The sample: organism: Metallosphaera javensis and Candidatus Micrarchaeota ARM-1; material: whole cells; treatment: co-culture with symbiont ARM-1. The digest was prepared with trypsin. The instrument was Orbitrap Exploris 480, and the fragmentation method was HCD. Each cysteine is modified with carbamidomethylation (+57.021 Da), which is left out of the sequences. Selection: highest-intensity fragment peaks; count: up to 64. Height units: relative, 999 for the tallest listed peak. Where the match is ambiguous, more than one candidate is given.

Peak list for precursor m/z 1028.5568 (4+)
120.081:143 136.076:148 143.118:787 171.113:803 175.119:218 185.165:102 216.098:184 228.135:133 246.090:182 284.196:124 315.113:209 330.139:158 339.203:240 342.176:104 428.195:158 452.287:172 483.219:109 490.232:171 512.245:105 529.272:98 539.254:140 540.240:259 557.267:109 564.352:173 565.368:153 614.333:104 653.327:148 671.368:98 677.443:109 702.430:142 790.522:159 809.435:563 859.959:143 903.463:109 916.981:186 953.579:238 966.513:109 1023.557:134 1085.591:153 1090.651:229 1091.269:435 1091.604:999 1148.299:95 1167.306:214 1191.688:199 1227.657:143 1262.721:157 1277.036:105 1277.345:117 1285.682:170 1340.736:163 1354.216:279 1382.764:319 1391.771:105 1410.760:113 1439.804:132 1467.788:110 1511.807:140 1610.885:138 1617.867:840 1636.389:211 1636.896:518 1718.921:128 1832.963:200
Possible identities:
1. AVIGGNTGGIPLQIIHGYTGFLVNTPEEATHYLIYLLR (very high)
PTMs: none
Chemical formula: C191H296N48O53
Theoretical neutral mass: 4110.1942 Da
Precursor error: +0.9 ppm
Explained intensity: 72%
Cleavages seen: 19 of 37
Order taken from the database: A1-V2, G4-I10, P11-I14, G17-L22, P26-E27, Y35-L37
Fragment assignments: y28^3+ iso1 1091.604; y13 1617.867; b2 171.113; a2 143.118; y13^2+ 809.435; y28^2+ iso1 1636.896; y28^3+ 1091.269; y23^2+ 1354.216; int. PLQ 339.203; y7 953.579; y8 1090.651; y1 175.119; y28^2+ 1636.389; y15 1832.963; y9 1191.688; y15^2+ 916.981; int. NT 216.098; y4 564.352; int. IPLQ 452.287; y22^2+ 1285.682; y6 790.522; int. GGNT 330.139; y10 1262.721; int. PLQII 565.368; imm Y 136.076; b8-NH3 653.327; imm F 120.081; y14^2+ 859.959; int. PLQIIH 702.430; int. IGG 228.135; y14 1718.921; b3 284.196; y24^2+ 1410.760; y5 677.443; y16^2+ 966.513; y11 1391.771; int. IGGN 342.176